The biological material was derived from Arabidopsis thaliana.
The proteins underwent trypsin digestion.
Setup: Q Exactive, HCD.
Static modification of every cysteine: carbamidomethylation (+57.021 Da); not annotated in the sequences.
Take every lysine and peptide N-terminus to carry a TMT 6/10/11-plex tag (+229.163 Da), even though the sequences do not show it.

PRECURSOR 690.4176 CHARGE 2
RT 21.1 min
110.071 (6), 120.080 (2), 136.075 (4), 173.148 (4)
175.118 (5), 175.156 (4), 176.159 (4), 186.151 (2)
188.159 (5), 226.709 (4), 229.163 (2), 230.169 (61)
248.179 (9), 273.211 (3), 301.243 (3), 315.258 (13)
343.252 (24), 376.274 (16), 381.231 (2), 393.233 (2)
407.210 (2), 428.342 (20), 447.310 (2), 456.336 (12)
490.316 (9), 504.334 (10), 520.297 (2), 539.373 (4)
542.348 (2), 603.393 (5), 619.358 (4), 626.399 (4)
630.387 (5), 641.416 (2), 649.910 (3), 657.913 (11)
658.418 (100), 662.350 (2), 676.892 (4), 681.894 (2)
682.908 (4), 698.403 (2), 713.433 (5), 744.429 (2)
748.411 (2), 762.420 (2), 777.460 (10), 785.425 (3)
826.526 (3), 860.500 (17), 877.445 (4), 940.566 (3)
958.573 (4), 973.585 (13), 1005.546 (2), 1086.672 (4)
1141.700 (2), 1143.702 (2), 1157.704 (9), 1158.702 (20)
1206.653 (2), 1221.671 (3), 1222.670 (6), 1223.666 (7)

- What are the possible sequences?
  #1 LIM[Oxidation]SSINK | 0.99

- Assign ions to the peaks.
  230.169: intact tag
315.258: a1
343.252: b1
376.274: y1
428.342: a2
456.336: b2
490.316: y2
539.373: b3-CH4SO
626.399: b4-CH4SO
658.418: prec-CH4SO++
713.433: b5-CH4SO
826.526: b6-CH4SO
860.500: y6-CH4SO
940.566: b7-CH4SO
973.585: y7-CH4SO